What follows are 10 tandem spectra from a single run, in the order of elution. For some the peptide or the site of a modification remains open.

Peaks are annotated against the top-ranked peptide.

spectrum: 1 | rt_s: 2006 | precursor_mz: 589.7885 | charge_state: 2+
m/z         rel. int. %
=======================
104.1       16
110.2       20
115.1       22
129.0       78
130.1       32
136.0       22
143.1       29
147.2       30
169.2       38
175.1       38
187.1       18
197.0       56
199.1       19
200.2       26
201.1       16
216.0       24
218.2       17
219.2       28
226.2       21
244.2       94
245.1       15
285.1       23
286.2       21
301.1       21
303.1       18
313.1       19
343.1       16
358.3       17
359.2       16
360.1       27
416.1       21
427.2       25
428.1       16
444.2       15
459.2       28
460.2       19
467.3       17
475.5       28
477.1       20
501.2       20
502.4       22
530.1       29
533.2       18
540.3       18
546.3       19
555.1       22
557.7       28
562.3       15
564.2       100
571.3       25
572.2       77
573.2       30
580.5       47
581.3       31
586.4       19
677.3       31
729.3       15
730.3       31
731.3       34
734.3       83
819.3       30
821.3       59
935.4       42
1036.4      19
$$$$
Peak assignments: 175.1 = y1 +R, 477.1 = y4 +TNS, 564.2 = y5 +S, 677.3 = y6 +I, 734.3 = y7 +G, 821.3 = y8 +S, 935.4 = y9 +N, 1036.4 = y10 +T, 143.1 = b2 +AA, 244.2 = b3 +T, 427.2 = b5-H2O, 115.1 = a2, 216.0 = a3, 459.2 = y4-H2O or y9-H2O 2+, 580.5 = parent-H2O 2+
Peptide: AATNSGISTNSR [90%]

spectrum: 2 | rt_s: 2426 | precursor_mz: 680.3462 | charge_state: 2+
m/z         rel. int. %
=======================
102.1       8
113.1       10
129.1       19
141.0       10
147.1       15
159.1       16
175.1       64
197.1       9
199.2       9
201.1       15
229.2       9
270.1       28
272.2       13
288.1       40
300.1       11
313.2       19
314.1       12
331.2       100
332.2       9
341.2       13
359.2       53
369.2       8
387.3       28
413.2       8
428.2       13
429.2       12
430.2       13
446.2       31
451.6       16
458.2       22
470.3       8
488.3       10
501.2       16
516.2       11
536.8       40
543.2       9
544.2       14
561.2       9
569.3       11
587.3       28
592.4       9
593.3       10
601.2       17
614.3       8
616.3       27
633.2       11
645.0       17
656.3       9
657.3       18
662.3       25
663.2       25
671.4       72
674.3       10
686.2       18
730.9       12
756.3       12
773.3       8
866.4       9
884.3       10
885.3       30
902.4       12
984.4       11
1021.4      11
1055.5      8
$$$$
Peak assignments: 175.1 = y1 +R, 331.2 = y2 +R, 446.2 = y3 +D, 561.2 = y4 +N[Deamidated], 674.3 = y5 +I, 773.3 = y6 +V, 387.3 = y6 2+, 902.4 = y7 +E, 536.8 = y9 2+ +AV, 645.0 = y11 2+ +SE, 159.1 = b2 +AS, 288.1 = b3 +E, 359.2 = b4 +A, 458.2 = b5 +V, 587.3 = b6 +E, 686.2 = b7 +V, 313.2 = y2-H2O, 428.2 = y3-H2O, 543.2 = y4-H2O, 544.2 = y4-NH3, 1055.5 = y9-NH3, 141.0 = b2-H2O, 270.1 = b3-H2O, 341.2 = b4-H2O, 569.3 = b6-H2O, 430.2 = a5, 671.4 = parent-H2O 2+
Peptide: ASEAVEVIN[Deamidated]DRR [95%]

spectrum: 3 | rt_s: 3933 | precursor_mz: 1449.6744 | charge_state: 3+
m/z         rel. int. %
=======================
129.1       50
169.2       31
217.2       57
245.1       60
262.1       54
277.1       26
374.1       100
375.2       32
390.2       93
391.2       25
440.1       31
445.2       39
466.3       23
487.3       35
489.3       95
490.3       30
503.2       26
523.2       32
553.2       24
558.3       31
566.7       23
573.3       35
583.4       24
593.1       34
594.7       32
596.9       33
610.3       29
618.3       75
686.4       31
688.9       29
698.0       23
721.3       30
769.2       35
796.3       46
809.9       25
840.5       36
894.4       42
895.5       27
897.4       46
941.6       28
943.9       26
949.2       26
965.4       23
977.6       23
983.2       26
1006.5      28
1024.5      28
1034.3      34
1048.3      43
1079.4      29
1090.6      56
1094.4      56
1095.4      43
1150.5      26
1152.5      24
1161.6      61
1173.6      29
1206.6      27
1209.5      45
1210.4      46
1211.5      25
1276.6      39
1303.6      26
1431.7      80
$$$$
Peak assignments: 262.1 = y2 +DK, 390.2 = y3 +K, 489.3 = y4 +V, 618.3 = y5 +E, 894.4 = y7 +FE, 1094.4 = y9 +AE, 1209.5 = y10 +D, 1090.6 = y19 2+, 245.1 = b2 +LM, 374.1 = b3 +E, 487.3 = b4 +I, 558.3 = b5 +A, 686.4 = b6 +Q, 1079.4 = b9 +QQH, 1150.5 = b10 +A, 941.6 = b27 3+, 129.1 = y1-H2O, 217.2 = a2, 375.2 = b3 13C, 391.2 = y3 13C, 490.3 = y4 13C, 895.5 = y7 13C, 1095.4 = y9 13C
Peptide: LMEIAQQQHAQQQAGSADASANNAKDDDVVDAEFEEVKDK isolated at M+3 [85%]

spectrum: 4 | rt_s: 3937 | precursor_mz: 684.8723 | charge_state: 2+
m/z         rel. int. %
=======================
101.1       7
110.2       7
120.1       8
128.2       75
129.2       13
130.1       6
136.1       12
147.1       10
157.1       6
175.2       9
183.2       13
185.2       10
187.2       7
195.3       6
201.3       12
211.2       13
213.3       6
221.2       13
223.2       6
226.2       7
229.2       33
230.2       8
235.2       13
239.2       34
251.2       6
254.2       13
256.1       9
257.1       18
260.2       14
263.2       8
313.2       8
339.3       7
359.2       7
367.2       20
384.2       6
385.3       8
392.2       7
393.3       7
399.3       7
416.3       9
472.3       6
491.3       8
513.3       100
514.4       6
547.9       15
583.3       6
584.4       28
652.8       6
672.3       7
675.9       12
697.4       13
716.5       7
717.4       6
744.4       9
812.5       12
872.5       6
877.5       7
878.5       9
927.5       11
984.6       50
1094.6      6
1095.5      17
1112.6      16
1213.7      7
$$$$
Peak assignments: 147.1 = y1 +K, 260.2 = y2 +L, 359.2 = y3 +V, 416.3 = y4 +G, 513.3 = y5 +P, 584.4 = y6 +A, 697.4 = y7 +L, 812.5 = y8 +D, 927.5 = y9 +D, 984.6 = y10 +G, 1112.6 = y11 +Q, 1213.7 = y12 +T, 257.1 = b2 +[Acetyl]-IT, 385.3 = b3 +Q, 672.3 = b6 +GDD, 399.3 = y4-NH3, 1094.6 = y11-H2O, 1095.5 = y11-NH3, 547.9 = y11-H2O 2+, 239.2 = b2-H2O, 367.2 = b3-H2O, 128.2 = a1, 229.2 = a2, 675.9 = parent-H2O 2+, 514.4 = y5 13C
Peptide: [Acetyl]-ITQGDDLAPGVLK [85%]

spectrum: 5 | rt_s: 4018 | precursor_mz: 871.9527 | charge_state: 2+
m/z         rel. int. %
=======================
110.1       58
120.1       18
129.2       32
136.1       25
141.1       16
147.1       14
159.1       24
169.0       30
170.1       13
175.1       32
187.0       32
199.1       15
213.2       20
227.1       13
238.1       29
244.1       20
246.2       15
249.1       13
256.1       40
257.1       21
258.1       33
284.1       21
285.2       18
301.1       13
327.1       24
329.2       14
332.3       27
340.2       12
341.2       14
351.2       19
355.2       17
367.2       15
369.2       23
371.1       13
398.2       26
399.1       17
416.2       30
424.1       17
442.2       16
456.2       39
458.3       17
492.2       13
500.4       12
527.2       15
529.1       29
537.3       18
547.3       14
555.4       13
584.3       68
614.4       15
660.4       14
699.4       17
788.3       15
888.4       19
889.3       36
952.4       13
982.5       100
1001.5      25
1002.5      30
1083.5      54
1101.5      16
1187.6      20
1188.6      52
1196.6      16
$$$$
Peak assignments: 175.1 = y1 +R, 416.2 = y3 +LQ, 660.4 = y5 +Q[Deamidated]D, 788.3 = y6 +Q, 889.3 = y7 +T, 1002.5 = y8 +I, 1101.5 = y9 +V, 1188.6 = y10 +S, 187.0 = b2 +DA, 284.1 = b3 +P, 355.2 = b4 +A, 442.2 = b5 +S, 1083.5 = b11, 398.2 = y3-H2O, 169.0 = b2-H2O, 424.1 = b5-H2O, 537.3 = b6-H2O, 159.1 = a2, 256.1 = a3, 327.1 = a4, 527.2 = a6
Peptide: DAPASISVITQQ[Deamidated]DLQR [80%]; DAPASISVITQ[Deamidated]QDLQR [10%]
The site of the modification is ambiguous.

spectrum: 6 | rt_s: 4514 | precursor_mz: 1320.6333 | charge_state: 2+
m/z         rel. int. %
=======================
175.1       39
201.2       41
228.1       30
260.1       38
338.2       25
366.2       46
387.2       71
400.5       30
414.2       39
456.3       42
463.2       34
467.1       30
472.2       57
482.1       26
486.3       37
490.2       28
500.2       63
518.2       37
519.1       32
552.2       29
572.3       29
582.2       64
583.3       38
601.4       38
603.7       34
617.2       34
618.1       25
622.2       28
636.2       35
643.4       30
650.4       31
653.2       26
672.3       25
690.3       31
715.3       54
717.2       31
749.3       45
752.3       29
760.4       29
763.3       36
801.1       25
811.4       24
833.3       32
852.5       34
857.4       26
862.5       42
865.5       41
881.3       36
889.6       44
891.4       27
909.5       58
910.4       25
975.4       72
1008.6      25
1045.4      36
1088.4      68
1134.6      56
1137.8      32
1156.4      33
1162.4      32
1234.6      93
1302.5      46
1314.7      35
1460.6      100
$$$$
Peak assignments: 260.1 = y2 +IK, 486.3 = y4 +LL, 601.4 = y5 +D, 715.3 = y6 +N, 852.5 = y7 +H, 909.5 = y8 +G, 1008.6 = y9 +V, 1234.6 = y11 +PE, 1460.6 = y13 +PE, 201.2 = b2 +AE, 387.2 = b4 +EG, 500.2 = b5 +I, 1134.6 = b20 2+, 891.4 = y8-H2O, 482.1 = b5-H2O, 1162.4 = b10-H2O, 910.4 = y8 13C
Peptide: AEEGIW[Dioxidation]M[Oxidation]TDVPEPEVGHNDLLIK [80%]

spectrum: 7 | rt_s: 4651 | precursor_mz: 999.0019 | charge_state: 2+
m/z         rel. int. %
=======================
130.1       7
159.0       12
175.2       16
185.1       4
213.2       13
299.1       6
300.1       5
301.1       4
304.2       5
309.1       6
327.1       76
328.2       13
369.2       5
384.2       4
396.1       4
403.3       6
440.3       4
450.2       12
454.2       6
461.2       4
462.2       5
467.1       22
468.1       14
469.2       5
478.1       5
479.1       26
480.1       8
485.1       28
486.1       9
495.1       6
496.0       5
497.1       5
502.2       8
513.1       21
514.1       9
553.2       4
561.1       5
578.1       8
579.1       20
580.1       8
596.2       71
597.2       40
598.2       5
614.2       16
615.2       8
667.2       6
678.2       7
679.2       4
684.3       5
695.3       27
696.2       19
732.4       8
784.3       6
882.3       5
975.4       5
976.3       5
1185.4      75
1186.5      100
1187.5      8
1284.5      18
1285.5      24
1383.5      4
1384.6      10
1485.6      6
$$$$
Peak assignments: 175.2 = y1 +R, 304.2 = y2 +E, 403.3 = y3 +V, 502.2 = y4 +V, 732.4 = y6 +TE, 975.4 = y8 +NE, 1185.4 = y10 +PI, 1284.5 = y11 +V, 1383.5 = y12 +V, 213.2 = b2 +[Delta:H(2)C(2)]-EG, 327.1 = b3 +N, 513.1 = b4 +W, 614.2 = b5 +T, 479.1 = y8-H2O 2+, 309.1 = b3-H2O, 495.1 = b4-H2O, 596.2 = b5-H2O, 695.3 = b6-H2O, 185.1 = a2, 299.1 = a3, 784.3 = a7, 485.1 = a4 or y4-NH3, 159.0 = immonium W, 514.1 = b4 13C, 615.2 = b5 13C
Peptide: [Delta:H(2)C(2)]-EGNWTVVPINETEVVER [85%]

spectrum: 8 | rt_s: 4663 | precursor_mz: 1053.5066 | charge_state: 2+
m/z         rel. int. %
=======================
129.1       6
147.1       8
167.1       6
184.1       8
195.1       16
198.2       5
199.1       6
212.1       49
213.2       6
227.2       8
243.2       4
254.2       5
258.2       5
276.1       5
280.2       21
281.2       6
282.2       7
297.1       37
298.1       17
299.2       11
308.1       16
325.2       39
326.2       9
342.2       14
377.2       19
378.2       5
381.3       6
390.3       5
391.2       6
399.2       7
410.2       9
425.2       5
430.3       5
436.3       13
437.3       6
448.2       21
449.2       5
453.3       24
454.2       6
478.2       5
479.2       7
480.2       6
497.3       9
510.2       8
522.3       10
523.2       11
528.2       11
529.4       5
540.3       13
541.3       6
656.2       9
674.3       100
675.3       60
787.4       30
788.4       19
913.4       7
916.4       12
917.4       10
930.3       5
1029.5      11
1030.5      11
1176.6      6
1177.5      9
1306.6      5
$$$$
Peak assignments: 147.1 = y1 +K, 276.1 = y2 +E, 377.2 = y3 +T, 448.2 = y4 +A, 674.3 = y6 +PE, 787.4 = y7 +L, 916.4 = y8 +E, 1029.5 = y9 +L, 1176.6 = y10 +F, 212.1 = b2 +[Delta:H(2)C(2)]-QG, 325.2 = b3 +L, 453.3 = b4 +Q, 540.3 = b5 +S, 930.3 = b8 +C[Carbamidomethyl]TE, 129.1 = y1-H2O, 258.2 = y2-H2O, 430.3 = y4-H2O, 656.2 = y6-H2O, 195.1 = b2-NH3, 308.1 = b3-NH3, 436.3 = b4-NH3, 522.3 = b5-H2O, 523.2 = b5-NH3, 913.4 = b8-NH3, 184.1 = a2, 297.1 = a3, 425.2 = a4, 378.2 = y3 13C, 449.2 = y4 13C, 454.2 = b4 13C, 541.3 = b5 13C, 788.4 = y7 13C
Peptide: [Delta:H(2)C(2)]-QGLQSC[Carbamidomethyl]TEFLELPEATEK [90%]

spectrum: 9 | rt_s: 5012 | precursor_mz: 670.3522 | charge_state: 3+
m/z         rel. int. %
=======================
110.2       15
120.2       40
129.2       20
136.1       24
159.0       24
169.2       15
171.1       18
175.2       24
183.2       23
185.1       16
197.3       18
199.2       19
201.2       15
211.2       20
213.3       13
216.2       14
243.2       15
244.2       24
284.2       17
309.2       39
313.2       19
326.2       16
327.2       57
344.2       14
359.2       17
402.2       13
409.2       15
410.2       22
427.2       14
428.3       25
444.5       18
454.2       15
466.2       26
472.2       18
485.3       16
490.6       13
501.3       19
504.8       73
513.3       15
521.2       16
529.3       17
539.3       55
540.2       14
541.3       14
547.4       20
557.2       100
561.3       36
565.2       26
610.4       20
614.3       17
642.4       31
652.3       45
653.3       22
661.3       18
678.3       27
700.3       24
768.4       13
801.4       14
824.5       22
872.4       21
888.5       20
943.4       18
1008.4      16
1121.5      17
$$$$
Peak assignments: 175.2 = y1 +R, 409.2 = y3 +M[Oxidation]S, 466.2 = y4 +G, 565.2 = y5 +V, 678.3 = y6 +L, 888.5 = y8 +PL, 501.3 = y9 2+ +L, 700.3 = y12 2+ +HFN, 197.3 = b2 +[Delta:H(2)C(2)]-LG, 326.2 = b3 +E, 610.4 = b5 +FH, 1008.4 = b8 +HFN, 504.8 = b8 2+, 1121.5 = b9 +L, 561.3 = b9 2+, 801.4 = b14 2+, 661.3 = y6-NH3, 110.2 = immonium H, 120.2 = immonium F
Peptide: [Delta:H(2)C(2)]-LGEFHHFNLPLLVGM[Oxidation]SR [80%]

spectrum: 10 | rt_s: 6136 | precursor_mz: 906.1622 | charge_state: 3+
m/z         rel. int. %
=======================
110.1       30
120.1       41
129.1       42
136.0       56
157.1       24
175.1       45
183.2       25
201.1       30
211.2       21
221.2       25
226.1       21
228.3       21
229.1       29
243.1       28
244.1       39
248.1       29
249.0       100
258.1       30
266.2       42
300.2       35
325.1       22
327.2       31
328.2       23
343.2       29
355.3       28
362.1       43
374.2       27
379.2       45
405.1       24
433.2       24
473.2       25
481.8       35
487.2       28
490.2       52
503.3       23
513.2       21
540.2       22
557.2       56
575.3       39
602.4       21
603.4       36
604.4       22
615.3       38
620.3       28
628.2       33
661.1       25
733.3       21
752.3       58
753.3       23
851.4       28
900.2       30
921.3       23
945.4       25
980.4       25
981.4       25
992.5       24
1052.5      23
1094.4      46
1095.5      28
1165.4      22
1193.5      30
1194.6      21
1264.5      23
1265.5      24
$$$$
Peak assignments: 175.1 = y1 +R, 374.2 = y3 +AQ, 487.2 = y4 +L, 244.1 = y4 2+, 615.3 = y5 +Q, 752.3 = y6 +H, 851.4 = y7 +V, 980.4 = y8 +E, 1094.4 = y9 +N, 1193.5 = y10 +V, 1264.5 = y11 +A, 992.5 = y18 2+, 266.2 = b2 +QH, 379.2 = b3 +L, 620.3 = b6 +AGL, 733.3 = b7 +I, 481.8 = b10 2+ +SAA, 157.1 = y1-H2O, 248.1 = b2-H2O, 249.0 = b2-NH3, 362.1 = b3-NH3, 433.2 = b4-NH3, 602.4 = b6-H2O, 945.4 = b10-NH3, 110.1 = immonium H, 136.0 = immonium Y, 753.3 = y6 13C, 1095.5 = y9 13C, 1194.6 = y10 13C
Peptide: QHLAGLISAAYVNIAVNEVHQLAQR isolated at M+1 [98%]

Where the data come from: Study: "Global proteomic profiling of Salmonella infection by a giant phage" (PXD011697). Source organism: Salmonella phage SPN3US. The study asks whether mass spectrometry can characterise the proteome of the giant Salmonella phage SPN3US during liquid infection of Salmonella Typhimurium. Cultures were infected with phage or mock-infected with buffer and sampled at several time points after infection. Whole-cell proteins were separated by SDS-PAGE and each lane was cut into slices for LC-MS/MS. Recorded for this sample: material: cells; medium: M9CA medium with glucose. Enzyme used for proteolysis: trypsin. The experiment used Orbitrap Fusion Lumos as its mass spectrometer. Low-resolution MS/MS; allow 0.5 m/z on fragment masses.